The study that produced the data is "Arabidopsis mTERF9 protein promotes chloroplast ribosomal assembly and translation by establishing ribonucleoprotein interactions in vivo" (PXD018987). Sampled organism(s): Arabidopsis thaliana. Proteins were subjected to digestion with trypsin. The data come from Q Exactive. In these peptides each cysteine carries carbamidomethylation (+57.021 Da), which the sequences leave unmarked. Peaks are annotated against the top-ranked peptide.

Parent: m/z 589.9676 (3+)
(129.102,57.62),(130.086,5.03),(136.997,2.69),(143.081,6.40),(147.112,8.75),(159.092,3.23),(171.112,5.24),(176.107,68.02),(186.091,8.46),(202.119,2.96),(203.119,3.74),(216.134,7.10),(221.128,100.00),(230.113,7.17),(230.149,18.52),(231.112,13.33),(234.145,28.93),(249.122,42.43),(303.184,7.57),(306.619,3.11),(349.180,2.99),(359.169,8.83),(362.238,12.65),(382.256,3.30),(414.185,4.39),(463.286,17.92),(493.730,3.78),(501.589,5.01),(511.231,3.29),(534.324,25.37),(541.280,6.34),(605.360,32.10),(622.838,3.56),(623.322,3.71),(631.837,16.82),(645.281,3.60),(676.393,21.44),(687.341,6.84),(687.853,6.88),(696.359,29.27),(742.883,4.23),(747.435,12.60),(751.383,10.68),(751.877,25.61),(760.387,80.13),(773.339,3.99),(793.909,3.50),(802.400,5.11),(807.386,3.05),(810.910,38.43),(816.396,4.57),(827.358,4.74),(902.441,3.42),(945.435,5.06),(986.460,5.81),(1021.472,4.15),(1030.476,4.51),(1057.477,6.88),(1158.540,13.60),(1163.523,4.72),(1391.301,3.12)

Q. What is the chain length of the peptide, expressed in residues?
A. 16 residues.

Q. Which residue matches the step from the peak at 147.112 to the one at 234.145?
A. Here the gap is 87.033, a match for serine (S) with its residue mass of 87.032.

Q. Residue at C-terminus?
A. Lysine, symbol K.

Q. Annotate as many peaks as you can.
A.
| m/z | ion |
|---|---|
| 129.102 | y1-H2O |
| 130.086 | y1-NH3 |
| 143.081 | int(AA) |
| 147.112 | y1 |
| 202.119 | int(TQ-CO) |
| 216.134 | y2-H2O |
| 221.128 | a2 |
| 230.113 | int(TQ) |
| 230.149 | int(TK) |
| 231.112 | b2-H2O |
| 234.145 | y2 |
| 249.122 | b2 |
| 303.184 | y6^2 |
| 359.169 | b3-H2O |
| 362.238 | y3 |
| 463.286 | y4 |
| 511.231 | b8^2 |
| 534.324 | y5 |
| 605.360 | y6 |
| 622.838 | y12-H2O^2 |
| 623.322 | y12-NH3^2 |
| 631.837 | y12^2 |
| 676.393 | y7 |
| 696.359 | y13^2 |
| 747.435 | y8 |
| 751.383 | y14-H2O^2 |
| 751.877 | y14-NH3^2 |
| 760.387 | y14^2 |
| 810.910 | y15^2 |
| 1163.523 | b10 |

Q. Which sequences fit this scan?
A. FTQETREEAAAATKSK
Confidence: secure, 99%
Other candidates: none found

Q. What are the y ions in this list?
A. y1, y2, y3, y4, y5, y6, y7, y8, y12, y13, y14 and y15.